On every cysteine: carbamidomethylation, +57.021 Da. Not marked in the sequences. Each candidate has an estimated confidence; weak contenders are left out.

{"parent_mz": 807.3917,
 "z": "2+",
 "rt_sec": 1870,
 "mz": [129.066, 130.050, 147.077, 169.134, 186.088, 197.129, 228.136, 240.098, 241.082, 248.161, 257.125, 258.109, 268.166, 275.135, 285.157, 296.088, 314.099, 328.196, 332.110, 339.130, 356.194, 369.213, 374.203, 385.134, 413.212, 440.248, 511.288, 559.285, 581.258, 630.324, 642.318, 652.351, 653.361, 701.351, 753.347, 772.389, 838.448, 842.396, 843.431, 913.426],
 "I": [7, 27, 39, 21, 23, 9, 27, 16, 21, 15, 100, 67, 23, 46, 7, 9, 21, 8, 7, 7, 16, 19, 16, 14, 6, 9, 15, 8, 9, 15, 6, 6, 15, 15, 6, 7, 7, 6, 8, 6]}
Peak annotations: {"257.13": "y2-H2O", "258.11": "y2-NH3", "275.14": "y2", "147.08": "y1", "130.05": "y1-NH3", "228.14": "QV internal", "186.09": "GQ internal", "268.17": "APV internal", "169.13": "PV-CO internal", "314.10": "b3-H2O", "369.21": "PVAT internal", "374.20": "y3", "356.19": "y3-H2O", "630.32": "y6", "511.29": "PVATAA internal", "701.35": "y7", "385.13": "b4-H2O", "197.13": "PV internal", "581.26": "b6-H2O", "440.25": "PVATA internal", "559.29": "y5", "843.43": "y9", "332.11": "b3", "285.16": "GQV internal", "129.07": "y1-H2O", "772.39": "y8", "842.40": "b9", "913.43": "b10", "753.35": "b8-H2O", "413.21": "GQVQ internal"}
Putative IDs:
* EDSAPVATAAAAGQVQQ | 99%
Elemental formula: C66H108N20O27 | Mass error: -0.3 ppm | Explained intensity: 84% | Cleavages seen: 9 of 16 | Protein match: Protein phosphatase 1 regulatory subunit 14C (PPP1R14C, Q8TAE6) | Position in protein: 45-61 | Species: Homo sapiens | Precursor neutral mass: 1612.769 Da

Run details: The sample was sourced from Homo sapiens. Tandem mass spectra were obtained by HCD.